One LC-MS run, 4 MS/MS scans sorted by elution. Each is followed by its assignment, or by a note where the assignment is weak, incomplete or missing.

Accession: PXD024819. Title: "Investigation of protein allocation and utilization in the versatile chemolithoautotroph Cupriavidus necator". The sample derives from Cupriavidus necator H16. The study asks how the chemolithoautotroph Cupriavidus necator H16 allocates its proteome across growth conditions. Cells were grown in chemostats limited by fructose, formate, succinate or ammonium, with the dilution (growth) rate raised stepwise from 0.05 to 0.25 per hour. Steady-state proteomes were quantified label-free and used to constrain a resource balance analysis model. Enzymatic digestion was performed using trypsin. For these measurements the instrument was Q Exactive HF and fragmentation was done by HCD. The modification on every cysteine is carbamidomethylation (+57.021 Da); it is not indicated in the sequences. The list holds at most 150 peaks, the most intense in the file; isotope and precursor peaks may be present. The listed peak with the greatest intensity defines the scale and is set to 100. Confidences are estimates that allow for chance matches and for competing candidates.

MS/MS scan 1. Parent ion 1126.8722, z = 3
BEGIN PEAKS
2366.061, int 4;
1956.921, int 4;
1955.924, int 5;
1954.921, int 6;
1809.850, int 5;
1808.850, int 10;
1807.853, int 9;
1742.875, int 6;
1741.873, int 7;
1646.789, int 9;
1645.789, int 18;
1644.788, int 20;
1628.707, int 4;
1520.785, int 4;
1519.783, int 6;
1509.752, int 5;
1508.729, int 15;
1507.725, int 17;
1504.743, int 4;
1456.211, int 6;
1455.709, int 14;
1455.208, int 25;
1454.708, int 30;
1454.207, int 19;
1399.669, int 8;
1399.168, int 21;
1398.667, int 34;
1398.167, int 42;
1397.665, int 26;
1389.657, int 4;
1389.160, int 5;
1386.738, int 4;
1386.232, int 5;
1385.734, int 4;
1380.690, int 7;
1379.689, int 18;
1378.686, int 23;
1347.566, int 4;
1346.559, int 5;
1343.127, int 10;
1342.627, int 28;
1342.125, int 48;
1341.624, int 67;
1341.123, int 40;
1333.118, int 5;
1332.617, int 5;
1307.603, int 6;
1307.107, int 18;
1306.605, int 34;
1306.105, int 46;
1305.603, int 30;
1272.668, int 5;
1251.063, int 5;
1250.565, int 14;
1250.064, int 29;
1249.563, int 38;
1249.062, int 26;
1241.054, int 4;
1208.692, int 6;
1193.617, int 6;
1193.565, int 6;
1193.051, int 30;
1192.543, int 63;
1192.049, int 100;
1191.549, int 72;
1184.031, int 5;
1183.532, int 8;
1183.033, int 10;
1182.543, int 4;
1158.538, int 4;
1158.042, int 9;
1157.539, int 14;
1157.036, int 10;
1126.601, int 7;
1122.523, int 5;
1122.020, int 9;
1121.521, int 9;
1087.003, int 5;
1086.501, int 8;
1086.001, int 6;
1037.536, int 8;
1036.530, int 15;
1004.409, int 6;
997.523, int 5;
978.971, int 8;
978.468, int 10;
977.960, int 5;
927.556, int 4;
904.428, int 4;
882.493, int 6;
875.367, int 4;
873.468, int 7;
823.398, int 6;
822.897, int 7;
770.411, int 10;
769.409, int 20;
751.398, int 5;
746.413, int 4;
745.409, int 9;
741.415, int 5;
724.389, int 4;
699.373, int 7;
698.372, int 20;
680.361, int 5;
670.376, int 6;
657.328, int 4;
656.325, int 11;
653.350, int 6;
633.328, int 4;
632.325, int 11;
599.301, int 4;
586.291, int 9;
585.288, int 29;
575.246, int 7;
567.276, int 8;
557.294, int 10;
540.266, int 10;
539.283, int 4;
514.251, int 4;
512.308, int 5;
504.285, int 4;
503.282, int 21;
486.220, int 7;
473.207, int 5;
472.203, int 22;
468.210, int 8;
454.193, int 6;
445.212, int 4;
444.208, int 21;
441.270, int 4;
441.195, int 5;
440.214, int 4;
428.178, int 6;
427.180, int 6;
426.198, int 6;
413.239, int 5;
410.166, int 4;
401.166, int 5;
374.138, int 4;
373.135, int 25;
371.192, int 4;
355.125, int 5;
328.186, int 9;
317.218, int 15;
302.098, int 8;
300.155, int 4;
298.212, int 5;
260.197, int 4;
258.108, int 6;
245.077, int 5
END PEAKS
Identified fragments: nothing assigned
Rank 1: unknown

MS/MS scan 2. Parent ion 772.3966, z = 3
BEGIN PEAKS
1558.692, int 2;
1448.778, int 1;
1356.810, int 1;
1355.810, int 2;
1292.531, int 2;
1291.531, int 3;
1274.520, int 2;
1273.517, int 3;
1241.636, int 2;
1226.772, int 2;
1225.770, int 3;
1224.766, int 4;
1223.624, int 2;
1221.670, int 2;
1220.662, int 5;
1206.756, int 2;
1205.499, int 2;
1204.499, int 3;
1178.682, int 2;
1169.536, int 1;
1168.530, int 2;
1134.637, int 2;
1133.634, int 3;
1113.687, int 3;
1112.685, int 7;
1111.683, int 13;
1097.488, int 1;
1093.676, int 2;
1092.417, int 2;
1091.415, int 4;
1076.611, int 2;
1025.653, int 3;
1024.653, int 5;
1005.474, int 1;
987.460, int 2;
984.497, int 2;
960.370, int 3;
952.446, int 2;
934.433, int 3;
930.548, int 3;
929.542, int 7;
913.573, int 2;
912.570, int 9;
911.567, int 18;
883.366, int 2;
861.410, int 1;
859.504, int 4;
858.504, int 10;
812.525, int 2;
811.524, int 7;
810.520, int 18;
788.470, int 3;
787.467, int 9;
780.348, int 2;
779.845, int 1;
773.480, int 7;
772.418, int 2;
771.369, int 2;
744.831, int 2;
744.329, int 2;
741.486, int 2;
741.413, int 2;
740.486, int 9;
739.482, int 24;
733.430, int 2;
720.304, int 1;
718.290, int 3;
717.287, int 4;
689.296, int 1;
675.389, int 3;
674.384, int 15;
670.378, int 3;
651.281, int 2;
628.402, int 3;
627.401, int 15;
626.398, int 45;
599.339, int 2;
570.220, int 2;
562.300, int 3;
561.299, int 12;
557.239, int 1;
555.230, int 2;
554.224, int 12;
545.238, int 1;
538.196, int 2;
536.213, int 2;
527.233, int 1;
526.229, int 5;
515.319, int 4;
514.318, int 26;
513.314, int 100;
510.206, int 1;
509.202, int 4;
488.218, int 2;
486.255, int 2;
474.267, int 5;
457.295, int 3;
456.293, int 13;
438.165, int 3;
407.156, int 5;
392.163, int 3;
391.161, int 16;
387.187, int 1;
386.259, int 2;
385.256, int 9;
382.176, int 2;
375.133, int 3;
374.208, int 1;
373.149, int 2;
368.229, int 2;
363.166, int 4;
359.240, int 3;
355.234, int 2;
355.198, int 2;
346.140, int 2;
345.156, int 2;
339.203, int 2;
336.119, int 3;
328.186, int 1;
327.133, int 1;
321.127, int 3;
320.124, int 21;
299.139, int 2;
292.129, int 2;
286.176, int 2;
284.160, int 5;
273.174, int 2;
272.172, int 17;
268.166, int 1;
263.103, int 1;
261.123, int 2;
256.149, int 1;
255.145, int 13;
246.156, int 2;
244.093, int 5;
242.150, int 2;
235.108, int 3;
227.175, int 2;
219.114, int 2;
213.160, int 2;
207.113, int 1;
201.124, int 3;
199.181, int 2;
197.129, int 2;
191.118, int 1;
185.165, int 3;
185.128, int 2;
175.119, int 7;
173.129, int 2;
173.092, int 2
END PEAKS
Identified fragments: nothing assigned
Rank 1: none found

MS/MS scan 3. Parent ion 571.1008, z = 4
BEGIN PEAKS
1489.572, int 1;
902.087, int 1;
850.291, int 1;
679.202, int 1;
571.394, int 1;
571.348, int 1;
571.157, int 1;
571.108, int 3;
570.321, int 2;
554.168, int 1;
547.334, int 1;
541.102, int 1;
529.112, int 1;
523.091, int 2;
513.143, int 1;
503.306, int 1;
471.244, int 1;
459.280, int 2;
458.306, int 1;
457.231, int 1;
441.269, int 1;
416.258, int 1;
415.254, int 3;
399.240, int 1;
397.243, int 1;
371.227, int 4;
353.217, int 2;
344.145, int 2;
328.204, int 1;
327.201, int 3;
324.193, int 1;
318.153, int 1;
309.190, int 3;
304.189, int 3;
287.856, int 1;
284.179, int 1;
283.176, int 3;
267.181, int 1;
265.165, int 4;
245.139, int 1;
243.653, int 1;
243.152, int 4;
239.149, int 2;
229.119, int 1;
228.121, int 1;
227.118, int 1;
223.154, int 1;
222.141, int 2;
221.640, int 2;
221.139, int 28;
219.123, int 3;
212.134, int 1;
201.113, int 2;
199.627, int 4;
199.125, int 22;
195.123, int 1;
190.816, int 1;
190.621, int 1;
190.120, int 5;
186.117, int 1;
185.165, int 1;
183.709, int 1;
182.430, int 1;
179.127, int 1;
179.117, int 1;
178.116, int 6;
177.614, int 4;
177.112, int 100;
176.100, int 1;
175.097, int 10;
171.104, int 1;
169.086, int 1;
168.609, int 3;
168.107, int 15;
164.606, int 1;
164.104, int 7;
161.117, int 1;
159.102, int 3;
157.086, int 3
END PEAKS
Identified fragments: nothing assigned
Rank 1: unassigned

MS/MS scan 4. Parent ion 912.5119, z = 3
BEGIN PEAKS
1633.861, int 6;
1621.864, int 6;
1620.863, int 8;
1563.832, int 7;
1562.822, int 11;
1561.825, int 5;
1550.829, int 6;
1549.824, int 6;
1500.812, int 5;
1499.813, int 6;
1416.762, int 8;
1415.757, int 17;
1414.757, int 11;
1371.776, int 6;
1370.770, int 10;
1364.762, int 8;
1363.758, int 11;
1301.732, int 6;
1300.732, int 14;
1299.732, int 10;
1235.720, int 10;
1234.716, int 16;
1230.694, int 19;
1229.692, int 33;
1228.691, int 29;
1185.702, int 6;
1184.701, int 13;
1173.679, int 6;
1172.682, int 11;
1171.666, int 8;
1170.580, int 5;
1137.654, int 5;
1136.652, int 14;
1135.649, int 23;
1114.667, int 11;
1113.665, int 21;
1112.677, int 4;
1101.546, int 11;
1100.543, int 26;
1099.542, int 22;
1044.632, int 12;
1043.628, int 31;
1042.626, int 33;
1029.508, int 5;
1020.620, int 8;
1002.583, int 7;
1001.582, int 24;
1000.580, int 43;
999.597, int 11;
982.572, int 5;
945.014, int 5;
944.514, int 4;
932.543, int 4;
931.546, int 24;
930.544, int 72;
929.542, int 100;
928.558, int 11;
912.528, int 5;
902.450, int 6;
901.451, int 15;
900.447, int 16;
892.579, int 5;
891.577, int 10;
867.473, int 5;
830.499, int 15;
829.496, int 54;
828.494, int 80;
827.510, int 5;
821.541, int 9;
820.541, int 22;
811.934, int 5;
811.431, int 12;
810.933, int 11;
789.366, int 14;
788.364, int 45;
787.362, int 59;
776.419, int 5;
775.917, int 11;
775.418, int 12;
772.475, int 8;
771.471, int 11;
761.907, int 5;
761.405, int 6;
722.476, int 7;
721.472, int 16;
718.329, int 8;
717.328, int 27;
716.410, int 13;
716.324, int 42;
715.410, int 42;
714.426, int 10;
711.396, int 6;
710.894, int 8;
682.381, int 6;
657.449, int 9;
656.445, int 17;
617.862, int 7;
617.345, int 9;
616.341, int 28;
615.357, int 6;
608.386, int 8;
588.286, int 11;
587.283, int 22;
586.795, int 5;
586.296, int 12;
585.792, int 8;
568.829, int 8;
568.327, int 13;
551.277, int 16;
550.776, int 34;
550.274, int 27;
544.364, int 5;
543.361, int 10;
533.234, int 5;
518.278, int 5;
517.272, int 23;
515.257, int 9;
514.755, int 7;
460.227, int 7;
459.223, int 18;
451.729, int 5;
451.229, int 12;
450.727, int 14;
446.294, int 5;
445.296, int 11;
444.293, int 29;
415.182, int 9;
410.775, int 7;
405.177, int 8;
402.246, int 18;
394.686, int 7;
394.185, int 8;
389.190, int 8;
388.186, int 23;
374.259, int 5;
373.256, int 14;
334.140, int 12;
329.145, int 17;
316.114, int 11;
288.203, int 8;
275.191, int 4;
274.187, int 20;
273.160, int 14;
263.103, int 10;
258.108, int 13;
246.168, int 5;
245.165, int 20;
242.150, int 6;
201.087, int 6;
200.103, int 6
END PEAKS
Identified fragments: nothing assigned
Rank 1: no confident match